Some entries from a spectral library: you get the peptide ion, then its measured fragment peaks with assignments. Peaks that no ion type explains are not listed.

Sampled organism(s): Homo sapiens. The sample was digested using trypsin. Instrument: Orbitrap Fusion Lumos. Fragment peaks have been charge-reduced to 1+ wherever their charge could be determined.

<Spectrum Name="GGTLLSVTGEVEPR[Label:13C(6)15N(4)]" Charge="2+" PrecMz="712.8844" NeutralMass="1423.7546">
<peak_mz>983.5052 797.4043 311.1717 1096.5875 216.0981 282.1809 696.3561 896.4731 605.3412 185.1278 329.1822</peak_mz>
<intensity>100 46 38 28 25 19 18 16 13 11 11</intensity>
<label>"y9" "y7" "b4-H2O" "y10" "b3" "y2" "y6" "y8" "y11++" "y1" "b4"</label>
</Spectrum>
Probability: 99%

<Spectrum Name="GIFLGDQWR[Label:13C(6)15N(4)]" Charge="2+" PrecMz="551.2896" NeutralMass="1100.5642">
<peak_mz>671.3141 784.3986 120.0807 931.4661 318.1814 143.1178 499.2658 171.1128 614.2930 185.1269</peak_mz>
<intensity>100 50 44 40 22 19 10 9 4 4</intensity>
<label>"y5" "y6" "imm(F)" "y7" "b3" "a2" "y3" "b2" "y4" "y1"</label>
</Spectrum>
Probability: 99%

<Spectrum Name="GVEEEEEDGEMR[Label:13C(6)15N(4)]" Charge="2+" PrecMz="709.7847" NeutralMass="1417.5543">
<peak_mz>1004.3896 875.3463 1133.4272 129.1023 1262.4774 746.3025 617.2596 157.0974 259.0928 185.1272 502.2336 241.0821 286.1404 316.1678</peak_mz>
<intensity>100 95 92 75 59 45 34 33 32 28 25 24 18 13</intensity>
<label>"y8" "y7" "y9" "a2" "y10" "y6" "y5" "b2" "internal EE" "y1" "y4" "internal EE-H2O" "b3" "y2"</label>
</Spectrum>
Probability: 99%